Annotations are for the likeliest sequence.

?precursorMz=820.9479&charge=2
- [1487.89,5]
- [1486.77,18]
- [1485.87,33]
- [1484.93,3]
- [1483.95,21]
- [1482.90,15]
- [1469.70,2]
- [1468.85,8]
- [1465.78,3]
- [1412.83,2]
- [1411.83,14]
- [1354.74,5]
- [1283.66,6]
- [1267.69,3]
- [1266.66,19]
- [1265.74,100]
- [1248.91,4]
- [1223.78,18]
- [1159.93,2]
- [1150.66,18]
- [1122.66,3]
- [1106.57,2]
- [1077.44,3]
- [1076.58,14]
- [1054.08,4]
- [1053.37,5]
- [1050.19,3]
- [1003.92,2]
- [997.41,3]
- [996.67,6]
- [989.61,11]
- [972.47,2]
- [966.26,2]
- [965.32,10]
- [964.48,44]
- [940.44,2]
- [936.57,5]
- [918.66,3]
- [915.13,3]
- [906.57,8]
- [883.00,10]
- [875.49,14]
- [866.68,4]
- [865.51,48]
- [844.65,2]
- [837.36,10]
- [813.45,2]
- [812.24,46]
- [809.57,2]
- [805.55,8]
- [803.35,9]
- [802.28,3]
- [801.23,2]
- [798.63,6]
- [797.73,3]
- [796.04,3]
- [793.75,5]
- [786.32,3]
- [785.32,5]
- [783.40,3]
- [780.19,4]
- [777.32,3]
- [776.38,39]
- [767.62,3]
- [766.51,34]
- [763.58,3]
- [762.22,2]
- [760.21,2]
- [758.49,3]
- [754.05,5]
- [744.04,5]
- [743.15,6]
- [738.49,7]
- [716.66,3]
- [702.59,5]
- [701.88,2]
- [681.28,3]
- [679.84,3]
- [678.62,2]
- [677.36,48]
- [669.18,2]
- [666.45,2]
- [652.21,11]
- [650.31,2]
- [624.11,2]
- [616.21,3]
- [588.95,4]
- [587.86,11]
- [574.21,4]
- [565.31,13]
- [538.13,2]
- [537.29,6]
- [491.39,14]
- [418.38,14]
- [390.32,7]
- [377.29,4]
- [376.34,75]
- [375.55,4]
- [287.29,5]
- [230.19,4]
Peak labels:
ion	m/z
y1	376.34
y2	491.39
y3	677.36
y4	776.38
y5	875.49
y6	989.61
y7	1076.58
y8	1223.78
y9	1354.74
b1	287.29
b2	418.38
b3	565.31
b4	652.21
b5	766.51
b6	865.51
b7	964.48
b8	1150.66
b9	1265.74
y4-H2O	758.49
a2	390.32
a3	537.29
precursor-H2O++	812.24
y1 M+1	377.29
b5 M+1	767.62
y4 M+1	777.32
b6 M+1	866.68
b7 M+1	965.32
y7 M+1	1077.44
b9 M+1	1266.66
Top hit: [TMT6plex]-GMFSNVVWDK[TMT6plex]
Estimated probability: 99%
Mods: a TMT 6/10/11-plex tag on the N-terminus and a TMT 6/10/11-plex tag on K10; Chemical formula: C70[13C]8H119N15[15N]2O19S; Theoretical neutral mass: 1639.8798 Da; Precursor mass error: +0.9 ppm; Explained intensity: 63%; Bond coverage: 9 of 9; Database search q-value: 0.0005; Observed mass: 1639.881 Da; Peptide ends: one end was not made by the enzyme; Residues whose order the peaks leave open: none

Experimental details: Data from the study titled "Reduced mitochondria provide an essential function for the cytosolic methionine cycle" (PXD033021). Sample origin: Paratrimastix pyriformis. Recorded for this sample: material: cells; tmt channels: differential centrifugation subcellular fractions (LOPIT). The digest was prepared with trypsin. The measurements used Orbitrap Fusion as the mass spectrometer and CID for fragmentation. MS2 resolution: low (0.5 m/z tolerance).